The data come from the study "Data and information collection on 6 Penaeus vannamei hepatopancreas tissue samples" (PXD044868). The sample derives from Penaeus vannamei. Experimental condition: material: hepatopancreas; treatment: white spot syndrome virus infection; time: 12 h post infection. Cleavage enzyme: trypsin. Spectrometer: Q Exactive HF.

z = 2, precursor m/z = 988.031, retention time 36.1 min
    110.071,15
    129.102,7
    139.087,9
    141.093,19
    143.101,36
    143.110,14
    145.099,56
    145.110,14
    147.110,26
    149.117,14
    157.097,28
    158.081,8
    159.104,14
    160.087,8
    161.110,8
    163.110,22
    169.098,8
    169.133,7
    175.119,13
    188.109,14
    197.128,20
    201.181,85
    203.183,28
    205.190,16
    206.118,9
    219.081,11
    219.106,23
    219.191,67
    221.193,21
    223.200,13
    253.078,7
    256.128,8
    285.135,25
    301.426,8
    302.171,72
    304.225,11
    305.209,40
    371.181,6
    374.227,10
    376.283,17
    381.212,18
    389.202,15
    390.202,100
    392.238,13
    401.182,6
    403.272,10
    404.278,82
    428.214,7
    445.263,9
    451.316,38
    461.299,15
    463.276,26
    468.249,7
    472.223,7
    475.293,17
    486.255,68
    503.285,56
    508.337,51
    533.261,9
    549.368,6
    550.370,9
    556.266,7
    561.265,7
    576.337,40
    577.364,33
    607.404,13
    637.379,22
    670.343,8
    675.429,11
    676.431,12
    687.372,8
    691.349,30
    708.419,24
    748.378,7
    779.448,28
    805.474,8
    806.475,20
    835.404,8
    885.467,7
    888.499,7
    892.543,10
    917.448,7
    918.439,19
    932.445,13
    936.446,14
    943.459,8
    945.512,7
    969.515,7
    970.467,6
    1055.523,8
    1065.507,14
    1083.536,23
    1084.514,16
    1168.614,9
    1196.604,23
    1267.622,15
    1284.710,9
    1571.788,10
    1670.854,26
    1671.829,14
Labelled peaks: whole tag (305.209); a1 (376.283); b1 (404.278); y1 (451.316); b2 (461.299); y2 (508.337); b3 (576.337); y3 (637.379); b4 (691.349); y4 (708.419); b5 (748.378); y5 (779.448); b6 (835.404); y6 (892.543); b7-H2O (918.439); b7 (936.446); a8 (1055.523); b8-H2O (1065.507); b8 (1083.536); a9 (1168.614); b9 (1196.604); b10 (1267.622); y10 (1284.710); y13 (1571.788)
Sequence: (itraq8)-VGDDGSTFIAAEGK(itraq8) (99%)
Monoisotopic mass: 1974.0519 Da
Explained intensity: 28%
Protein match: Beta-1,3-glucan-binding protein (C7M84_006714, A0A3R7PKG4)
Residues: 2255-2268
Protein's organism: Penaeus vannamei
Precursor neutral mass: 1974.047 Da
Order taken from the database: none